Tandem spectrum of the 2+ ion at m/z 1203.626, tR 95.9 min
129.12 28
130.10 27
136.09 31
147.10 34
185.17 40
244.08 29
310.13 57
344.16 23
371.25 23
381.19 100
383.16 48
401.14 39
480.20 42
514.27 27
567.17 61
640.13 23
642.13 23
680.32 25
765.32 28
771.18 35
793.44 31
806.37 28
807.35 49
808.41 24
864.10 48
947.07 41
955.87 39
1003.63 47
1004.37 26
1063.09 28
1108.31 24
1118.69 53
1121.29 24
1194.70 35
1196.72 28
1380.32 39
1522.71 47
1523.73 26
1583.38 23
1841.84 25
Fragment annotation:
147.10 y1
310.13 y2
381.19 y3
480.20 y4
567.17 y5
680.32 y6
793.44 y7
1522.71 y13
947.07 y17^2
1003.63 y18^2
1118.69 y20^2
401.14 b4
514.27 b5
642.13 b7
771.18 b8
807.35 b15^2
864.10 b16^2
129.12 y1-H2O
383.16 b4-H2O
244.08 a3
1194.70 precursor-H2O^2
136.09 Y immonium
1523.73 y13 isotope
Peptide: AVTELGAELSNEERNLLSVAYK
Match confidence: near certain, 99%
Modifications: none
Chemical formula: C104H172N28O37
Calculated mass: 2405.2438 Da
Explained intensity: 67%
Observed mass: 2405.237 Da
Order not shown by the fragments: A1-V2, T3-E4, G6-A7, S10-N15

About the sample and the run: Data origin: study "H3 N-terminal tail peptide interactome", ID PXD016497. The sample material stems from Xenopus laevis. Sample conditions: material: egg extract; extract: biotinylated H3.3 N-terminal tail peptide pull-down, streptavidin beads. Proteolysis was carried out with trypsin. Fragmentation was carried out by HCD, with Orbitrap Fusion as the instrument. Low-resolution MS/MS; allow 0.5 m/z on fragment masses.